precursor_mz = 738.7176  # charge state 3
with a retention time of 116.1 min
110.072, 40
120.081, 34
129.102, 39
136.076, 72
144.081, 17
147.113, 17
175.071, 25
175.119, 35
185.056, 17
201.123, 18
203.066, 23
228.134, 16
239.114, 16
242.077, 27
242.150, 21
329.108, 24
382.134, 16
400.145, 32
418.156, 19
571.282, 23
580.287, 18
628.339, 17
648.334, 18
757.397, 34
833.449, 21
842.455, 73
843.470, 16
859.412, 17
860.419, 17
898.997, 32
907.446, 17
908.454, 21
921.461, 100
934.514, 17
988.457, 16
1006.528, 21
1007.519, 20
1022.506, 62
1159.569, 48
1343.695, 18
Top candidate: DSGSALGLGIALHTPC[Propionamide]YAQIR - 0.70
Precursor neutral mass: 2213.131 Da
Peak assignments: 175.119 y1, 921.461 y7, 1022.506 y8, 1159.569 y9, 580.287 y9²⁺, 1343.695 y11, 757.397 y13²⁺, 842.455 y15²⁺, 898.997 y16²⁺, 934.514 y17²⁺, 203.066 b2, 418.156 b5, 571.282 y9-H2O²⁺, 833.449 y15-H2O²⁺, 185.056 b2-H2O, 242.077 b3-H2O, 329.108 b4-H2O, 400.145 b5-H2O, 175.071 a2, 228.134 internal GLG, 239.114 internal HT, 242.150 internal QI, 110.072 immonium H, 136.076 immonium Y

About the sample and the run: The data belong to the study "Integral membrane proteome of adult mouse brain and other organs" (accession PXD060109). The sample comes from Mus musculus. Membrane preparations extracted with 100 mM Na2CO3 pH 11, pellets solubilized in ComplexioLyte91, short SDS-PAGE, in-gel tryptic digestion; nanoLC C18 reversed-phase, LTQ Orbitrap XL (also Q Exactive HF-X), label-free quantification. Sample details: genotype: wild type; material: intestine; extract: integral membrane fraction (carbonate-extracted); time: adult. The proteins were cleaved with trypsin.